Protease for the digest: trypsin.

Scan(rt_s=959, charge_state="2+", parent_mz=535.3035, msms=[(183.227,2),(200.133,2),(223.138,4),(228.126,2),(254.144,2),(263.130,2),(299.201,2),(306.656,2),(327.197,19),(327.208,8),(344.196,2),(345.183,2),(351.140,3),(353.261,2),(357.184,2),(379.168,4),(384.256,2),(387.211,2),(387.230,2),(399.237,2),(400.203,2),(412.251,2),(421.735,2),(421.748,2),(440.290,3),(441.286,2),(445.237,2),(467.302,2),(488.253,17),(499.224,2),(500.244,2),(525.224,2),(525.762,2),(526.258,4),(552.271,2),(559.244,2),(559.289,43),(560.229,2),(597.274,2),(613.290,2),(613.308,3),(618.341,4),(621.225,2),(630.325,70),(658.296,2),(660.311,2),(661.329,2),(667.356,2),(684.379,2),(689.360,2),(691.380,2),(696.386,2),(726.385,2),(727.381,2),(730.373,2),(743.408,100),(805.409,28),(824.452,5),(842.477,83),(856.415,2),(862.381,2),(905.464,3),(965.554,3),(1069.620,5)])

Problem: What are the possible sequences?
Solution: NIVLAANQAR (prob. 0.99)

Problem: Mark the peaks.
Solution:
y(4): 488.253
y(5): 559.289
y(6): 630.325
y(7): 743.408
y(8): 842.477
b(3): 327.197
b(8): 824.452
y(3)-NH3: 357.184
y(7)-NH3: 726.385
a(3): 299.201

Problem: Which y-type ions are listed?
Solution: y4, y5, y6, y7 and y8.

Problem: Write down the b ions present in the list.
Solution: b3 and b8.

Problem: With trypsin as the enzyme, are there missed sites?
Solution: No.

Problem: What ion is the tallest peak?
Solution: The peak at m/z 743.408 belongs to y(7), i.e. the last 7 residues (LAANQAR), charge 1+.